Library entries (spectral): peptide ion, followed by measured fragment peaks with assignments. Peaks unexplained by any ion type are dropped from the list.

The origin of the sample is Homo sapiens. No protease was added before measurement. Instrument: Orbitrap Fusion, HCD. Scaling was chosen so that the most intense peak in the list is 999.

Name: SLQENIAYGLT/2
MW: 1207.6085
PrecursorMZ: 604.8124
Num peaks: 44
86.096 999 imm. L/I
101.070 151 imm. Q
102.054 127 y1-H2O
120.065 512 y1
136.075 442 imm. Y
143.117 256 int. GL-CO
157.133 143 int. IA-CO
171.112 159 int. GL
173.128 490 a2
185.128 90 int. IA
200.139 81 int. NI-CO
201.123 216 b2
215.139 104 y2-H2O
221.092 89 int. YG
228.134 82 int. NI
233.149 134 y2
258.108 129 int. QE
272.160 294 y3-H2O
290.171 135 y3
292.129 168 int. AYG
329.181 138 b3
372.150 125 int. QEN
405.213 147 int. IAYG
435.224 84 y4-H2O
440.213 93 b4-H2O
453.234 248 y4
458.224 100 b4
506.260 119 y5-H2O
524.271 502 y5
572.267 153 b5
595.806 454 precursor-H2O++
637.356 91 y6
667.339 108 b6-H2O
668.327 193 b6-NH3
685.351 601 b6
738.377 78 b7-H2O
739.363 153 b7-NH3
756.388 285 b7
902.422 77 b8-NH3
919.451 212 b8
958.461 89 b9-H2O
959.448 148 b9-NH3
976.472 808 b9
1089.557 265 b10
Confidence: very strong

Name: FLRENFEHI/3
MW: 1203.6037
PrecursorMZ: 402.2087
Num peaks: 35
86.096 116 imm. L/I
102.055 31 imm. E
110.071 461 imm. H
112.087 17 imm. R-NH3
120.081 999 imm. F
132.102 28 y1
233.165 112 a2
249.099 45 int. EH-H2O
251.151 19 y2-H2O
261.160 22 b2
267.109 34 int. EH
269.161 110 y2
270.193 25 int. LR
380.194 30 y3-H2O
396.206 20 precursor-H2O+++
396.535 66 precursor-NH3+++
398.204 48 y3
399.236 16 int. LRE
400.195 23 int. REN
417.262 19 b3
463.729 68 y7-H2O++
472.734 288 y7++
513.279 52 int. LREN
518.310 15 a4
520.271 26 y8-H2O++
520.765 42 y8-NH3++
529.276 369 y8++
537.263 57 b8++
545.273 46 y4
546.305 17 b4
547.265 16 int. RENF
632.353 75 a5
643.322 25 b5-NH3
660.348 75 b5
936.458 29 b7
Confidence: very strong

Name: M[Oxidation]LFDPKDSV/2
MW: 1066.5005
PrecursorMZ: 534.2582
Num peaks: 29
84.081 168 imm. K-NH3
86.096 213 imm. L/I
118.086 98 y1
120.081 175 imm. F
197.129 62 b2-CH4SO
205.119 77 y2
213.087 27 int. DP
226.155 339 int. PK
233.132 763 a2
244.130 35 int. KD
261.127 284 b2
341.182 218 int. DPK
344.197 73 b3-CH4SO
408.196 182 b3
428.215 80 int. PKDS
448.241 95 y4
456.209 26 int. DPKD
459.225 95 b4-CH4SO
475.720 46 b8++
502.259 224 precursor-CH4SO++
523.223 188 b4
525.254 114 precursor-H2O++
527.284 78 y5-H2O
545.294 999 y5
660.321 184 y6
807.389 414 y7
863.401 27 b7
920.475 48 y8
950.430 46 b8
Confidence: very strong

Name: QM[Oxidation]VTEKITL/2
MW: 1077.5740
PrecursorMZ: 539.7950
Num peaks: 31
84.044 209 imm. E-H2O
84.081 452 imm. K-NH3
86.096 767 imm. L/I
101.071 132 a1
132.102 343 y1
183.113 63 int. VT-H2O
201.123 75 int. VT
215.139 113 y2-H2O
231.098 57 int. TE
233.150 456 y2
258.091 93 b2-H2O
259.075 425 b2-NH3
276.101 129 b2
358.143 111 b3-NH3
359.192 64 int. TEK
414.717 79 b7-H2O++
459.190 105 b4-NH3
465.241 83 b8-H2O++
465.733 144 b8-NH3++
472.276 124 int. TEKI
474.246 115 b8++
474.327 97 y4
530.789 999 precursor-H2O++
587.249 80 b5-H2O
603.369 68 y5
704.415 185 y6
715.341 85 b6-H2O
803.483 147 y7
829.409 210 b7-NH3
846.436 67 b7
930.454 110 b8-NH3
Confidence: very strong